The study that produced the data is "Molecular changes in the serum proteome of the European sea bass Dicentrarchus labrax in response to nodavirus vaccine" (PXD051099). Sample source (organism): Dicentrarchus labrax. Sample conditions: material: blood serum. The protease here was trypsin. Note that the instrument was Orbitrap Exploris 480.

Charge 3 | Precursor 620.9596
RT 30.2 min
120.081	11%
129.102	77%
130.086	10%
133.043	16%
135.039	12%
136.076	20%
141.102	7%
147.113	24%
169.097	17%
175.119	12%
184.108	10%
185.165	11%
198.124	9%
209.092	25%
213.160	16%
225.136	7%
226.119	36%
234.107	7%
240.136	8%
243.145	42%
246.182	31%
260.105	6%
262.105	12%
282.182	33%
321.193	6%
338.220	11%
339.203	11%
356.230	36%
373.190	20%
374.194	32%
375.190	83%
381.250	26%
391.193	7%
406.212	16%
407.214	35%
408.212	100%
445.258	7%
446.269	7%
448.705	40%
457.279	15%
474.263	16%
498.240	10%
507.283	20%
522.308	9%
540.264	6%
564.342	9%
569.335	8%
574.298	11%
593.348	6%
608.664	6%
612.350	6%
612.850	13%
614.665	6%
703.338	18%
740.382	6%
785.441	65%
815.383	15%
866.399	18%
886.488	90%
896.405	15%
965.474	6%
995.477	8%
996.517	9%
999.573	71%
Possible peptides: {"HMRENLDVYEEQAAR": 0.90}
Mods: none | Elemental formula: C77H121N25O27S | Precursor error: -0.8 ppm | Bond coverage: 7 of 14 | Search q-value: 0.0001 | Protein's organism: Dicentrarchus labrax | Residues the ladder does not order: H1-L6, Q12-A14
Labelled peaks: 175.119 y1 | 445.258 y4 | 574.298 y5 | 703.338 y6 | 866.399 y7 | 965.474 y8 | 391.193 b6^2+ | 896.405 b7 | 448.705 b7^2+ | 995.477 b8 | 498.240 b8^2+ | 136.076 Y immonium
Likely co-fragmented peptide: NKITPLAEEVK [z=2] - 147.113 y1 | 243.145 b2 | 246.182 y2 | 356.230 b3 | 457.279 b4 | 785.441 y7 | 886.488 y8 | 999.573 y9